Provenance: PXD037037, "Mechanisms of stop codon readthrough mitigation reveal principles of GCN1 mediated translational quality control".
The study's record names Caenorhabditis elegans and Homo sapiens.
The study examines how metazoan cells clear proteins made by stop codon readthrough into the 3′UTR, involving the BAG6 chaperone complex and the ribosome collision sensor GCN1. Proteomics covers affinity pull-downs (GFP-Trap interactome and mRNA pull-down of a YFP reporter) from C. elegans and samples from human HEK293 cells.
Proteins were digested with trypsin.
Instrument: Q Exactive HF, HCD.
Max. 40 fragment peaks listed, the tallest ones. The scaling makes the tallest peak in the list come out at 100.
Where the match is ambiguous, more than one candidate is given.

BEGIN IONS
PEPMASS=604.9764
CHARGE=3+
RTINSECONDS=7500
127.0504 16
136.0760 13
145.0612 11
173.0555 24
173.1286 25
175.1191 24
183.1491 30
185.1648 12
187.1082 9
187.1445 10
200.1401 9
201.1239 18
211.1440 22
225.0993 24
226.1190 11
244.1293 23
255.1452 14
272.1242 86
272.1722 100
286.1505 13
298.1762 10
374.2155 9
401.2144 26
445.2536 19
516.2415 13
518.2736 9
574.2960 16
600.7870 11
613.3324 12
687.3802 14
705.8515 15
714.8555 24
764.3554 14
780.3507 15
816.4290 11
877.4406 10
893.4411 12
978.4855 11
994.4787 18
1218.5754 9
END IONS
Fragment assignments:
- 175.1191: y1 +R
- 272.1722: y2 +P
- 401.2144: y3 +E
- 516.2415: y4 +D
- 764.3554: y6 +TF
- 877.4406: y7 +I
- 978.4855: y8 +T
- 1218.5754: y10 +SH(ox)
- 714.8555: y12(2+) +PL
- 173.0555: b2 +GD
- 272.1242: b3 +V
- 255.1452: y2-NH3
- 600.7870: y10-H2O(2+)
- 705.8515: y12-H2O(2+)
- 145.0612: a2
- 244.1293: a3
- 173.1286: internal LS-CO
- 183.1491: internal LP-CO
- 201.1239: internal LS
- 211.1440: internal LP
- 298.1762: internal PLS
Peptide candidates:
1. GDVLPLSH(ox)TITFDEPR, leaning, 65%
Measured neutral mass: 1811.907 Da